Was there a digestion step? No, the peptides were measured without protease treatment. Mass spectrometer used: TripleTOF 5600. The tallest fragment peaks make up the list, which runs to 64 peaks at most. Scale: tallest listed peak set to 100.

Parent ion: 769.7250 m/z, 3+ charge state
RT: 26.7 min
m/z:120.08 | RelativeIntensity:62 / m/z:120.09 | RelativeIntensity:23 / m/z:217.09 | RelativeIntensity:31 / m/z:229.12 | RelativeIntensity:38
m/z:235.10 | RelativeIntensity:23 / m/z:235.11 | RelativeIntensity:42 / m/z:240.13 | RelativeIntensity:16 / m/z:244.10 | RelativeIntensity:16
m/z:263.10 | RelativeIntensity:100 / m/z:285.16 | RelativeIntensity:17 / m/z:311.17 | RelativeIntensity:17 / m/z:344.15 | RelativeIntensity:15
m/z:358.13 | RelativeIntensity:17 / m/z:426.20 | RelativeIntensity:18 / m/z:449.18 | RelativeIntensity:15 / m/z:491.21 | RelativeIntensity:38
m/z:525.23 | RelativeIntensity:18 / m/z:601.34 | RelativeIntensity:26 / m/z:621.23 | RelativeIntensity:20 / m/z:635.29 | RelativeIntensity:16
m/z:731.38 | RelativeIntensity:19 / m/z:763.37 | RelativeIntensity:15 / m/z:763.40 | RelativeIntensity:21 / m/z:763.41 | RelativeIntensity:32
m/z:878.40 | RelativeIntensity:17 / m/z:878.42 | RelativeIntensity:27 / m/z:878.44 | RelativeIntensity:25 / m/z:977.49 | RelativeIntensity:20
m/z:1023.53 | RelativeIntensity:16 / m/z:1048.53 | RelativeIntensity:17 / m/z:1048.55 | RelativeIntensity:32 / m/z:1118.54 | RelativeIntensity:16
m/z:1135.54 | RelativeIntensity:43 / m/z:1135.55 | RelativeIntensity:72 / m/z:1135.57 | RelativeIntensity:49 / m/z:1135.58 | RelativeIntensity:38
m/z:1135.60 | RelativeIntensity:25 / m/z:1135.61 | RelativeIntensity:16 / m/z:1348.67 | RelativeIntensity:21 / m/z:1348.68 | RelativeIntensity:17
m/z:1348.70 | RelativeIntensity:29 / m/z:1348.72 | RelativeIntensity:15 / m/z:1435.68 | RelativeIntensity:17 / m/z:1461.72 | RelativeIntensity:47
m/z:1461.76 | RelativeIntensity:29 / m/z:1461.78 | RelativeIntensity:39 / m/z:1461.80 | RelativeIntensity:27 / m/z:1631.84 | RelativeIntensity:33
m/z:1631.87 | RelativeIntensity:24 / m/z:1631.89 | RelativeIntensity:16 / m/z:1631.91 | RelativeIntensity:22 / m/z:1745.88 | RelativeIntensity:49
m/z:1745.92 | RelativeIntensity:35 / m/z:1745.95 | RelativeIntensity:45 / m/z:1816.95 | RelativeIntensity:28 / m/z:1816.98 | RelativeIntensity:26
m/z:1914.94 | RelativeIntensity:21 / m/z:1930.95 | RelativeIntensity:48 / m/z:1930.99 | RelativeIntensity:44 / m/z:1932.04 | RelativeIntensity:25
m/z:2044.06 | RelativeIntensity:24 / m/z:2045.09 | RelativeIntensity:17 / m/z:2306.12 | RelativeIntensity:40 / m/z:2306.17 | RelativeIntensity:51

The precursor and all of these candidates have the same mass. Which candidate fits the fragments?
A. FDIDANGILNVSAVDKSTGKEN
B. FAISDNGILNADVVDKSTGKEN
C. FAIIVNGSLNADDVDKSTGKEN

A, which is FDIDANGILNVSAVDKSTGKEN.

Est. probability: 99%
Fragment annotation: 263.10 [b(2)+], 1135.55 [y(11)+], 120.08 [immonium F], 235.11 [a(2)+], 491.21 [b(4)+], 1745.92 [y(17)+], 1461.76 [y(14)+], 1816.95 [y(18)+], 878.42 [y(8)+], 1631.87 [y(16)+], 1914.94 [y(19)-NH3+], 1348.67 [y(13)+], 763.40 [y(7)+], 977.49 [y(9)+], 731.38 [y(14)++], 1048.53 [y(10)+], 285.16 [internal NGI], 2045.09 [y(20)+], 1118.54 [y(11)-NH3+], 244.10 [y(2)-H2O+], 635.29 [y(6)+], 1023.53 [b(20)++]